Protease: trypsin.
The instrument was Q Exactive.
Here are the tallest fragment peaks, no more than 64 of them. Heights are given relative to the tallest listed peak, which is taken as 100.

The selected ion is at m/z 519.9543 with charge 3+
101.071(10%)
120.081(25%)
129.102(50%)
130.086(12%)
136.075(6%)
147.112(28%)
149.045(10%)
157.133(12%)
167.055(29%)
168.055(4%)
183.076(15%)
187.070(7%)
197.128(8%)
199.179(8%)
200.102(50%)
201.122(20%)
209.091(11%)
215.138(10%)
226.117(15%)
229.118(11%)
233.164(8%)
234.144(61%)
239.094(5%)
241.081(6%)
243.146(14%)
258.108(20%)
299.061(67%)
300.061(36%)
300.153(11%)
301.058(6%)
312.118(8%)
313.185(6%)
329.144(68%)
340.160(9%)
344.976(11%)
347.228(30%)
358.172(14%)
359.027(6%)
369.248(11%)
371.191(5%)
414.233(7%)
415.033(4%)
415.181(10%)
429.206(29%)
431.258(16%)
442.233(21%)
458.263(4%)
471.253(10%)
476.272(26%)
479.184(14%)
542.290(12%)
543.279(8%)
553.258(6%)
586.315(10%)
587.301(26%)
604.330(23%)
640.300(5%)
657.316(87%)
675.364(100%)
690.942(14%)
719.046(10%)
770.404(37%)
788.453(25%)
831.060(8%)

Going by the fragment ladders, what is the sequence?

The 3+ precursor ion, m/z 519.9543, has neutral mass 1556.841 Da.

The y ions, taken from the C-terminus, build up from water plus a proton (19.018):
y1 147.112: +128.094 = K
y2 234.144: +87.032 = S
y3 347.228: +113.084 = L/I
y4 476.272: +129.044 = E
y5 604.330: +128.058 = Q
y6 675.364: +71.034 = A
y7 788.453: +113.089 = L/I
From the final y ion to the whole peptide (MH+): 769.40 = a stretch that the mass alone does not identify

b fragments, read from the N-terminus, starting with one proton (1.007):
b2 243.146: +242.139 = a mass that would fit E + L/I, or K + N
b3 358.172: +115.026 = D
b4 429.206: +71.034 = A
b5 542.290: +113.084 = L/I
b6 657.316: +115.026 = D
b7 770.404: +113.088 = L/I

Partial sequence: [gap 242.139]DALDLLAQELSK. Leu and Ile weigh the same, so both are written L.

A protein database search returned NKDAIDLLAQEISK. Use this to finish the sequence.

The gap of 242.139 is NK, calculated 242.138.
The peptide's calculated mass is 1556.841 Da.

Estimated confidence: high
Fragment matches: 101.071 Q immonium, 129.102 y1-H2O, 130.086 y1-NH3, 147.112 y1, 187.070 internal DA, 200.102 internal AQ, 201.122 internal IS, 226.117 b2-NH3, 229.118 internal ID, 234.144 y2, 243.146 b2, 258.108 internal QE, 300.153 internal DAI, 313.185 internal LAQ, 329.144 internal AQE, 340.160 b3-H2O, 347.228 y3, 358.172 b3, 371.191 internal QEI, 415.181 internal DAID, 429.206 b4, 458.263 y4-H2O, 476.272 y4, 542.290 b5, 586.315 y5-H2O, 587.301 y5-NH3, 604.330 y5, 640.300 b6-NH3, 657.316 b6, 675.364 y6, 770.404 b7, 788.453 y7